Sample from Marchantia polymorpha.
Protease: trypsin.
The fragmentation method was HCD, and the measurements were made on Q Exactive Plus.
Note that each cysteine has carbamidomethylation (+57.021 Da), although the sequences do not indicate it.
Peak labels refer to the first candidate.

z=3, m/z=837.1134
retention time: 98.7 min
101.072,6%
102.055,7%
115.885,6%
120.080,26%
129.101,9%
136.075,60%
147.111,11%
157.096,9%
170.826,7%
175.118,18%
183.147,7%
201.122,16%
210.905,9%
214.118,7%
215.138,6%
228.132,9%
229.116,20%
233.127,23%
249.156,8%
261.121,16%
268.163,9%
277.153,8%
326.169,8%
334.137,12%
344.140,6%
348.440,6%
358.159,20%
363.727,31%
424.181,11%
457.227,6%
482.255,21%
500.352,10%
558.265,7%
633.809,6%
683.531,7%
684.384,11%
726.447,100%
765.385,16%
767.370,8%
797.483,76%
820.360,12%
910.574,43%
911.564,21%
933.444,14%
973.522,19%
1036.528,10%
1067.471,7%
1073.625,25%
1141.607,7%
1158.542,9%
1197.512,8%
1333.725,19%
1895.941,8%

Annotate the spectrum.
175.118 y1 +R, 500.352 y4 +VLL, 726.447 y6 +PE, 363.727 y6(2+), 797.483 y7 +A, 910.574 y8 +I, 1073.625 y9 +Y, 1333.725 y11 +PY, 229.116 b2 +ID, 358.159 b3 +E, 457.227 b4 +V, 820.360 b7 +FTD, 933.444 b8 +I, 1158.542 b11-H2O, 201.122 a2, 129.101 int(VG-CO), 157.096 int(VG), 233.127 int(PY-CO), 249.156 int(YI-CO), 261.121 int(PY), 277.153 int(YI), 326.169 int(PEV), 344.140 int(DEV), 424.181 int(PYY), 102.055 Imm-E, 120.080 Imm-F, 136.075 Imm-Y

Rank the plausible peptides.
1) IDEVFTDIVGSPYYIAPEVLLR, probability 0.99

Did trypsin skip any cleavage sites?
Missed cleavages: none.

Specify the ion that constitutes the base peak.
That peak, m/z 726.447, is y6: the last 6 residues (PEVLLR), charge 1+.

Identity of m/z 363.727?
You are looking at y6(2+) at m/z 363.727, which corresponds to the last 6 residues (PEVLLR), charge 2+.